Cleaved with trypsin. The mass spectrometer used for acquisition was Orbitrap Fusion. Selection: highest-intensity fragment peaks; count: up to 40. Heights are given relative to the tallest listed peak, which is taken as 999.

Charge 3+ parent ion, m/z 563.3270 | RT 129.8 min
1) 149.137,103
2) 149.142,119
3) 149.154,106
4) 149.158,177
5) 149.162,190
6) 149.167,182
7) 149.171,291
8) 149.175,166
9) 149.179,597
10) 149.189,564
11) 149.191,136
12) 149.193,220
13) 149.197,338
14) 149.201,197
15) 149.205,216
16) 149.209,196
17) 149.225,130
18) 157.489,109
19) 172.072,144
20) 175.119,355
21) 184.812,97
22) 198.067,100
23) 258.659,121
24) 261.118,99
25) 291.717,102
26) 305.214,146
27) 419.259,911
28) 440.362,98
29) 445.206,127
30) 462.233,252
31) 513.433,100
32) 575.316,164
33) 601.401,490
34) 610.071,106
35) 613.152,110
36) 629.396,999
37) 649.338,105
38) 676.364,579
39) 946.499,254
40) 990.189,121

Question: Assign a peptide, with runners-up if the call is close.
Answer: (+304.21)-GGPILGNVTISAER
Certainty: firm

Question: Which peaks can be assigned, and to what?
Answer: [(175.12, "y1+"), (305.21, "intact tag"), (419.26, "b2+"), (445.21, "y4-NH3+"), (462.23, "y4+"), (575.32, "y5+"), (601.40, "a4+"), (629.40, "b4+"), (676.36, "y6+"), (946.50, "y9+")]

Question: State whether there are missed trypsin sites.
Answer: Missed sites: 0.

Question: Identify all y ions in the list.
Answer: y1, y4, y5, y6 and y9.